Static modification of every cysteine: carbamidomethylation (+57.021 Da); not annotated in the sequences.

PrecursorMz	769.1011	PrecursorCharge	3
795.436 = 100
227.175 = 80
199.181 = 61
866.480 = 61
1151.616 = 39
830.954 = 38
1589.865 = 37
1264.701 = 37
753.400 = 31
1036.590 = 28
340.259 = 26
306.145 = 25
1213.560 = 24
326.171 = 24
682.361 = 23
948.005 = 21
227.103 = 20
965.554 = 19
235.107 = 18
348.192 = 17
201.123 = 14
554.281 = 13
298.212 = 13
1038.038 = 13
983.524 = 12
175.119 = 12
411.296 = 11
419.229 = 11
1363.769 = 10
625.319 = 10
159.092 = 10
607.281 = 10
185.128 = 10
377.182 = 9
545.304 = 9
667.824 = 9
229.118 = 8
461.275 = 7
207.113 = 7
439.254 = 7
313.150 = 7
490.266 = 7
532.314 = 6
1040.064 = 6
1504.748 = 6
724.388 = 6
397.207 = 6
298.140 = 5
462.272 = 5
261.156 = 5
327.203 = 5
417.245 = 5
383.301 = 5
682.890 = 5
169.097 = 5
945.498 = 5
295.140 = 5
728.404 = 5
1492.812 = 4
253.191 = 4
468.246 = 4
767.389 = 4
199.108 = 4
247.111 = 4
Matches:
1. LLLAYAAPEVLDAVLAHQLER (prob. 99%)
Modifications: none
Formula: C106H173N27O30
Monoisotopic mass: 2304.2842 Da
Bonds covered: 17 of 20
From protein: IclR family transcriptional regulator (H16_A1299, Q0KC32)
Order not shown by the fragments: Y5-A6, L19-E20
Marked peaks: 169.097: internal AP; 175.119: y1; 185.128: internal LA; 199.108: internal PE-CO; 199.181: a2; 201.123: internal EV-CO; 207.113: internal AY-CO; 227.103: internal PE; 227.175: b2; 229.118: internal EV; 235.107: internal AY; 298.140: internal APE; 298.212: internal LLA; 306.145: internal AYA; 326.171: internal PEV; 340.259: b3; 348.192: internal LAY; 377.182: internal AYAA; 383.301: a4; 397.207: internal APEV; 411.296: b4; 417.245: y3; 419.229: internal LAYA; 439.254: internal PEVL; 461.275: internal LLAY; 545.304: y4; 554.281: internal PEVLD; 625.319: internal PEVLDA; 682.361: y5; 753.400: y6; 795.436: y14++; 830.954: y15++; 866.480: y7; 948.005: y17++; 965.554: y8; 983.524: y18++; 1036.590: y9; 1040.064: y19++; 1151.616: y10; 1264.701: y11; 1363.769: y12; 1492.812: y13; 1589.865: y14

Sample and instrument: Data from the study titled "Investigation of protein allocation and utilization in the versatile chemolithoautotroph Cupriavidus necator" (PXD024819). Species of origin: Cupriavidus necator H16. Recorded for this sample: strain: H16 (DSM 428); genome: GCA_000009285.2; material: whole cells; setting: chemostat steady state; medium: minimal medium, ammonium limitation (fructose carbon source); dilution rate: 0.20 per hour. The digestion used trypsin. MS2 spectra: HCD, acquired on Q Exactive HF.